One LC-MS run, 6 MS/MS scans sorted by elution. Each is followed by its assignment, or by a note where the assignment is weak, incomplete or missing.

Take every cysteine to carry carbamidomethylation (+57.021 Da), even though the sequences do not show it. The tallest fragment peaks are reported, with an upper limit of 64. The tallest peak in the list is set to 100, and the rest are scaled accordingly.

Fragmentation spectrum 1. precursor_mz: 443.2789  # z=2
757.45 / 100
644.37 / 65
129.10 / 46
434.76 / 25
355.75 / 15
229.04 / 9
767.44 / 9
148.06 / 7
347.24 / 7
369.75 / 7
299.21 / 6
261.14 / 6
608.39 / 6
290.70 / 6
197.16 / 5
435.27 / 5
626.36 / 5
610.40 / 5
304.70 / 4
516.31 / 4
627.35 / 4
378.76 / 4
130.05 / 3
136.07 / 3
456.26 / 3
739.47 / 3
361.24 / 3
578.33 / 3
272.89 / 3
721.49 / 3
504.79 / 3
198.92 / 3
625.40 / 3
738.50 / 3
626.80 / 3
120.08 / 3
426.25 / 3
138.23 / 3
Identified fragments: {"y1 +E": 148.06, "y2 +L": 261.14, "y4 +RV": 516.31, "y5 +Q": 644.37, "y6 +L": 757.45, "b5": 625.40, "b6 +L": 738.50, "b6 2+": 369.75, "y1-H2O": 130.05, "y5-H2O": 626.36, "y5-NH3": 627.35, "b5-NH3": 608.39, "b5-NH3 2+": 304.70, "b6-NH3 2+": 361.24, "p-NH3 2+": 434.76}
Peptide call: KLQRVLE
Confidence: 0.90
Modifications: none; Protein: Saccharopine dehydrogenase-like oxidoreductase (SCCPDH, Q8NBX0); Location: 51-57; Protein's organism: Homo sapiens; Observed mass: 884.543 Da

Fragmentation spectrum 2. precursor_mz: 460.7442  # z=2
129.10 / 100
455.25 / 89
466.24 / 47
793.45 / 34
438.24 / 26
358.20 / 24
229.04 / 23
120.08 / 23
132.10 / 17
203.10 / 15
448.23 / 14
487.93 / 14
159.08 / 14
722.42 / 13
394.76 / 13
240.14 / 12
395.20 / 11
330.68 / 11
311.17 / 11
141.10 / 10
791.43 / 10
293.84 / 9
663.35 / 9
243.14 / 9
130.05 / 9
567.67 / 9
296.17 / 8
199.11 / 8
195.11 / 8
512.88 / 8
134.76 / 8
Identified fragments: {"y1 +L": 132.10, "y3 +PE": 358.20, "y4 +P": 455.25, "y6 +AH": 663.35, "b1 +(+42.01)-S": 130.05, "b4 +KAH": 466.24, "b6 2+ +PP": 330.68, "b7 2+ +E": 395.20, "y2-H2O": 243.14, "b2-H2O": 240.14, "b3-H2O": 311.17, "b4-H2O": 448.23, "a4": 438.24, "int(PP)": 195.11}
Peptide call: (+42.01)-SKAHPPEL
Confidence: 0.99
Modifications: acetylation on the N-terminus; Observed mass: 919.474 Da

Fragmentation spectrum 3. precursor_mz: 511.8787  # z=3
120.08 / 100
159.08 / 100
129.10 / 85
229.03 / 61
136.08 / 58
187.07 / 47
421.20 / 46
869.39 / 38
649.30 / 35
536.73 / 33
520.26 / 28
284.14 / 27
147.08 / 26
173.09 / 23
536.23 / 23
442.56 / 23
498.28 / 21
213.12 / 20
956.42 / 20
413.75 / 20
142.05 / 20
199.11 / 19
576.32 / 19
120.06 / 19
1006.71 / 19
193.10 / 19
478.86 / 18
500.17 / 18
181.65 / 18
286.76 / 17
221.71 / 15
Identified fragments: no ion series assigned
Peptide call: unassigned
Observed mass: 1532.614 Da

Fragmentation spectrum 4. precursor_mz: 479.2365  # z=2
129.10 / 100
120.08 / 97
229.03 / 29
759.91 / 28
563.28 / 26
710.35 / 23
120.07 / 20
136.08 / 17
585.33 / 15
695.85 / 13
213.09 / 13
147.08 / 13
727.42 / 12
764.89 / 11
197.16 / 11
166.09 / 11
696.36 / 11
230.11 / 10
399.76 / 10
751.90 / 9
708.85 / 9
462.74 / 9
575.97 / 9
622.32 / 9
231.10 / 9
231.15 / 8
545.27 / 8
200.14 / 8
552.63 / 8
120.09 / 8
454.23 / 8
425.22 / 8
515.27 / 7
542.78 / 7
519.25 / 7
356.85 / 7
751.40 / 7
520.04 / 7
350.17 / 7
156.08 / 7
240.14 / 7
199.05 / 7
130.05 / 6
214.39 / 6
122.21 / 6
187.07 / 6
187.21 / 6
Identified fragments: {"y1 +T": 120.07, "b2 +KA": 200.14, "b5 +ESF": 563.28, "b6 +F": 710.35, "y2-H2O": 230.11, "y2-NH3": 231.10, "b5-H2O": 545.27, "imm(F)": 120.08}
Peptide call: KAESFFQT
Confidence: 0.85
Other possibilities: another sequence or form 0.15
Modifications: none; Protein: Acylamino-acid-releasing enzyme (APEH, P13798); Location: 172-179; Protein's organism: Homo sapiens; Observed mass: 956.458 Da

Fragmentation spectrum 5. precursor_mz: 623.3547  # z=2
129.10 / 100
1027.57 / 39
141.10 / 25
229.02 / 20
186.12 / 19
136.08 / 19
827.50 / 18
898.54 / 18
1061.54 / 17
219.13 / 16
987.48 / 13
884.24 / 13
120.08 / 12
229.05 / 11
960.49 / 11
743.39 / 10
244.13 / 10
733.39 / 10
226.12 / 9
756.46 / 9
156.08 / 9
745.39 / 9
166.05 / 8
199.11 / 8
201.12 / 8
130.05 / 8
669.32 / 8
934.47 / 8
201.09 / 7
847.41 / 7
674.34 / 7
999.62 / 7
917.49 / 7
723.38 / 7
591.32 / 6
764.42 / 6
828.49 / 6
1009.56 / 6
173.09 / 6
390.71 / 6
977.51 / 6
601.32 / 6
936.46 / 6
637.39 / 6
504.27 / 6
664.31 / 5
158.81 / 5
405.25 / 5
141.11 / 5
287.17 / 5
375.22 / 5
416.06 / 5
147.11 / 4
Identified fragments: {"y2 +LS": 219.13, "b7": 756.46, "b8 +A": 827.50, "b9 +A": 898.54, "b10 +E": 1027.57, "y2-H2O": 201.12, "b8-H2O 2+": 405.25, "b10-H2O": 1009.56, "int(TAA-H2O)": 226.12, "int(TAA)": 244.13}
Peptide call: KLLATQTAAELS
Confidence: 0.90
Modifications: none; Protein: Isoform 2 of NADH dehydrogenase [ubiquinone] flavoprotein 3, mitochondrial (NDUFV3, P56181-2); Location: 66-77; Protein's organism: Homo sapiens; Observed mass: 1244.695 Da

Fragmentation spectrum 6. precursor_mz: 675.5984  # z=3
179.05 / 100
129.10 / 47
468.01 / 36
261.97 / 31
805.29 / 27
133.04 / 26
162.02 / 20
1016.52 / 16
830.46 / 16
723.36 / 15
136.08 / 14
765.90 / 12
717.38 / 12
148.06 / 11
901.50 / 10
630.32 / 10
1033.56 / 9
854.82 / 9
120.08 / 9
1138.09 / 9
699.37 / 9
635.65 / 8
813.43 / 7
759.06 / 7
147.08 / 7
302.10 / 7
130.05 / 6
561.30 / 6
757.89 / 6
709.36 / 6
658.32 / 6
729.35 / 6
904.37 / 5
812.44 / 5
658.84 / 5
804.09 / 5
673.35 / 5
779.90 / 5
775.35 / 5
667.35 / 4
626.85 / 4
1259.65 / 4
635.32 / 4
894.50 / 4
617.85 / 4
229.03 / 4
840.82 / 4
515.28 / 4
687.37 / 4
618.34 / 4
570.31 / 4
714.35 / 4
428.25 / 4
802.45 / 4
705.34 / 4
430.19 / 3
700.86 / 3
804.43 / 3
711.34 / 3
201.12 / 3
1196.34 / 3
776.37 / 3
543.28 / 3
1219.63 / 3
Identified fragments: no ion series assigned
Peptide call: unassigned
Observed mass: 2023.773 Da

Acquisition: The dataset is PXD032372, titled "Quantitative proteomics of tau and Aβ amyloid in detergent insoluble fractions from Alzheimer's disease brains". The sample originates from Homo sapiens. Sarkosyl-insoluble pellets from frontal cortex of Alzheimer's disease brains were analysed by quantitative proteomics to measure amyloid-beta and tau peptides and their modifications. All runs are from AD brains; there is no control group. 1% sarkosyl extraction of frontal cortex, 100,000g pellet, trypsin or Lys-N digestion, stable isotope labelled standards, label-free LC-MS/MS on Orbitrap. Experimental condition: material: frontal cortex; clinical group: Alzheimer's disease. The protease here was Lys-N. Instrument = Orbitrap Eclipse; fragmentation = HCD.